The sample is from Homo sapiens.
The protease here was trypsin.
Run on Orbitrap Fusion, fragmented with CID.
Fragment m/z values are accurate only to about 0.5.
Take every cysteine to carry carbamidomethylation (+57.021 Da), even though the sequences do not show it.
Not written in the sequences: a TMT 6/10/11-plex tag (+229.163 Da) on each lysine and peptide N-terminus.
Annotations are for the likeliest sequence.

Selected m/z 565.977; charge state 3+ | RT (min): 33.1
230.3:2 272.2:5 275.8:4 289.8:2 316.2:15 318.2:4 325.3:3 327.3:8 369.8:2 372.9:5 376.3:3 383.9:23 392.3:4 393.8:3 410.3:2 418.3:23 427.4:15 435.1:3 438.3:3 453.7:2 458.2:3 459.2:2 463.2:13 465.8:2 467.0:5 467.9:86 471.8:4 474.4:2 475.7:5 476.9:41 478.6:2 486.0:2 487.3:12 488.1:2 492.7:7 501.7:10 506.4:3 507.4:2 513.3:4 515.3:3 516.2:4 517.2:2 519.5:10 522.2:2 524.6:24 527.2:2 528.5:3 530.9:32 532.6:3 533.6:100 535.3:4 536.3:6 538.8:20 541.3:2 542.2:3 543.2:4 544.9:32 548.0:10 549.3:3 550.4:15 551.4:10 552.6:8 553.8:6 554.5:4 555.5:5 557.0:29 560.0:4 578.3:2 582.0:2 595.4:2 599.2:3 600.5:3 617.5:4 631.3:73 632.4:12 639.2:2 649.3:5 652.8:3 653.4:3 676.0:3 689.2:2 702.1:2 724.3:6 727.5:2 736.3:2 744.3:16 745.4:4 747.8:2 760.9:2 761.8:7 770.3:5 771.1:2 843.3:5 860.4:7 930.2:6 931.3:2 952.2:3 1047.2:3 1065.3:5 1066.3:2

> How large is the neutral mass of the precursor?
1694.909 Da, which is the difference m/z − 1.00728 multiplied by 3.

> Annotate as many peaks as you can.
ion	m/z
y4+	463.2
y6+	631.3
y6++	316.2
y7+	744.3
y7++	372.9
b2+	438.3
b4++	327.3
b5++	383.9
b6++	427.4
b7++	476.9
b8++	533.6
b7-H2O++	467.9
b8-H2O++ or b8-NH3++	524.6
y6+ isotope	632.4
y7+ isotope	745.4

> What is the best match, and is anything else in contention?
AHSQLSVLPAAGCR (confidence 99%)